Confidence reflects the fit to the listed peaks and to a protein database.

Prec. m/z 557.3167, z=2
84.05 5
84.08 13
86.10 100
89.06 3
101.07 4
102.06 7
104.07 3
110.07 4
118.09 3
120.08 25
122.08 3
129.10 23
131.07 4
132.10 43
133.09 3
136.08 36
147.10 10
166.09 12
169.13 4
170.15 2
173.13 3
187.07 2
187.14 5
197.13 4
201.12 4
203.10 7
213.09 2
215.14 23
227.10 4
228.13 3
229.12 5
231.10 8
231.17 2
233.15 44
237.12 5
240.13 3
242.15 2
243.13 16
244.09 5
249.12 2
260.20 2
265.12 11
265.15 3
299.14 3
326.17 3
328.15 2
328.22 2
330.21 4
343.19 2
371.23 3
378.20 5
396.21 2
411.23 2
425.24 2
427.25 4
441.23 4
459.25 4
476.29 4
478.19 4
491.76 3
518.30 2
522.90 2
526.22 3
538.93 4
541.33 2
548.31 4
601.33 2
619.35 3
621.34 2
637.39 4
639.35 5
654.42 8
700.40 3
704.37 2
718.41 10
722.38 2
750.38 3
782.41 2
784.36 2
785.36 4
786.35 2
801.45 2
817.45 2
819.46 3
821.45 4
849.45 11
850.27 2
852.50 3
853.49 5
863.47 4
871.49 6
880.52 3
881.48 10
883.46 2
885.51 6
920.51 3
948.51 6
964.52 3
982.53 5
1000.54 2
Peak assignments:
- y1, 132.10
- y2, 233.15
- y3, 396.21
- y7, 871.49
- y8, 1000.54
- b2, 243.13
- b3, 371.23
- b4, 518.30
- b5, 619.35
- b6, 718.41
- b7, 881.48
- b8, 982.53
- b8++, 491.76
- y3-H2O, 378.20
- y7-H2O, 853.49
- y7-H2O++, 427.25
- b5-H2O, 601.33
- b6-H2O, 700.40
- b7-H2O, 863.47
- b8-H2O, 964.52
- a2, 215.14
- internal-TV-CO, 173.13
- internal-TV, 201.12
- internal-YT-CO, 237.12
- internal-FT, 249.12
- internal-YT, 265.12
- internal-KFTV, 476.29
- immonium E-H2O, 84.05
- immonium K-NH3, 84.08
- immonium L/I, 86.10
- immonium E, 102.06
- immonium F, 120.08
- immonium Y, 136.08
Peptide call: LEKFTVYTL
Estimated confidence: 0.90
Precursor error: +6.4 ppm | Backbone bonds with an ion: 8 of 8 | Protein: ATPase family AAA domain-containing protein 2 (ATAD2, Q6PL18) | Protein's organism: Homo sapiens | Stretches of unproven order: none

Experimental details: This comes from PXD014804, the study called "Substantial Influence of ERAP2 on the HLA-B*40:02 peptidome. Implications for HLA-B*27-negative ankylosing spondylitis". The sample is from Homo sapiens. Experimental condition: strain: HMy2.C1R transfected with HLA-B*40:02; material: B lymphoblastoid cells; extract: HLA class I-bound peptides (W6/32 immunoaffinity, acid elution). Data were acquired on peptides that had not been treated with a protease. Run on Q Exactive, fragmented with HCD.